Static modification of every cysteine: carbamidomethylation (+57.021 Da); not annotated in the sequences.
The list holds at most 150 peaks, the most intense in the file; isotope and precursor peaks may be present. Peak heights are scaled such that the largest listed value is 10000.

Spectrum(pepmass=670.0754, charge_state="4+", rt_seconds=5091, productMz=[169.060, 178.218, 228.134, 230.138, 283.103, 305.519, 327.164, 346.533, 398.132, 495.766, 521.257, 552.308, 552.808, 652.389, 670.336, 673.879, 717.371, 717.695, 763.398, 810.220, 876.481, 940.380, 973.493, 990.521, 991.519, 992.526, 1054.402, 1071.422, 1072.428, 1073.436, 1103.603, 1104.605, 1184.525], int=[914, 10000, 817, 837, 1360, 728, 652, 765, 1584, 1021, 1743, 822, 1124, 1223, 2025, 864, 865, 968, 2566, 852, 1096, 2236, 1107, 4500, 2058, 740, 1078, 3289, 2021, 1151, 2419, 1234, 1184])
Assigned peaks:
- y5, 521.257
- y6, 763.398
- y7, 876.481
- y8, 990.521
- y8 2+, 495.766
- y9, 1103.603
- y9 2+, 552.308
- y8-NH3, 973.493
- b2-H2O, 169.060
- b3-H2O, 283.103
- b4-H2O, 398.132
- b8-H2O, 940.380
- b9-H2O, 1071.422
- internal-IN, 228.134
- y9 2+ iso1, 552.808
- y8 iso1, 991.519
- y8 iso2, 992.526
- b9-H2O iso1, 1072.428
- b9-H2O iso2, 1073.436
- y9 iso1, 1104.605
Potential peptides:
1. EGNDLYHEMIESGVINLK(gg)DATSK (confidence 90%)
Formula: C113H181N31O42S; Precursor error: +0.9 ppm; Share of listed intensity explained: 61%; Taxon: Homo sapiens; Measured neutral mass: 2676.272 Da; Order not fixed by the main ion series: E1-V14, D19-K23

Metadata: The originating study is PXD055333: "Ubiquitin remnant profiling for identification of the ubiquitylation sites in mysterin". Biological source: Homo sapiens. Proteolysis: trypsin. Instrument used: Orbitrap Fusion Lumos. Fragmentation used: HCD.